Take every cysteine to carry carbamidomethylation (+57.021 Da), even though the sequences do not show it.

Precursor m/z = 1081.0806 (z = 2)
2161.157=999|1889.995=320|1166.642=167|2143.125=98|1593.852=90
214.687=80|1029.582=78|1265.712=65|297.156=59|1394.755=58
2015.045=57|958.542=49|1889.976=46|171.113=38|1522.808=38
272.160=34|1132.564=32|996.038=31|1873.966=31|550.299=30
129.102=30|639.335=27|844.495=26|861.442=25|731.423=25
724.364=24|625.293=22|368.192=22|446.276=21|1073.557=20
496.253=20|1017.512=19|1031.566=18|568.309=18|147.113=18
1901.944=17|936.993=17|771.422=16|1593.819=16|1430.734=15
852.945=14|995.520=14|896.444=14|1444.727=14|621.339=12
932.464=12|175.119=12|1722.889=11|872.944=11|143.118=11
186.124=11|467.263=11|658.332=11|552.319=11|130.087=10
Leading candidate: VATPAQAQEVHANLREWLK - 99%
Explained intensity: 84%; Bond coverage: 14 of 18; Species: Brachypodium distachyon; Order not shown by the fragments: V1-A2, P4-Q6, R15-E16
Annotation:
- 147.11: y_1
- 446.28: y_3
- 731.42: y_5
- 844.50: y_6
- 958.54: y_7
- 1029.58: y_8
- 1166.64: y_9
- 1265.71: y_10
- 1394.76: y_11
- 1522.81: y_12
- 1593.85: y_13
- 1890.00: y_16
- 996.04: y_17 2+
- 171.11: b_2
- 272.16: b_3
- 568.31: b_6
- 639.34: b_7
- 896.44: b_9
- 995.52: b_10
- 1132.56: b_11
- 1430.73: b_14
- 1901.94: b_17
- 2015.05: b_18
- 129.10: y_1-H2O
- 130.09: y_1-NH3
- 852.95: y_14-NH3 2+
- 936.99: y_16-NH3 2+
- 550.30: b_6-H2O
- 621.34: b_7-H2O
- 143.12: a_2
- 1873.97: a_17
- 2161.16: precursor
- 297.16: int. PAQ
- 368.19: int. PAQA
- 496.25: int. PAQAQ
- 625.29: int. PAQAQE

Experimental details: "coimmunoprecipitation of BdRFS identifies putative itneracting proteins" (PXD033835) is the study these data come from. The sample material stems from Brachypodium distachyon. Co-IP eluates run briefly on 12.5% SDS-PAGE, excised as single band, reduced, alkylated, in-gel trypsin digested; nanoLC on C18 PepMap 25 cm, 30 min gradient; Q Exactive HF-X top-15 DDA with HCD. The sample: material: leaf; health: healthy; extract: co-immunoprecipitation eluate, in-gel trypsin digest. The peptides come from proteins digested with trypsin. Fragment peaks have been charge-reduced to 1+ wherever their charge could be determined.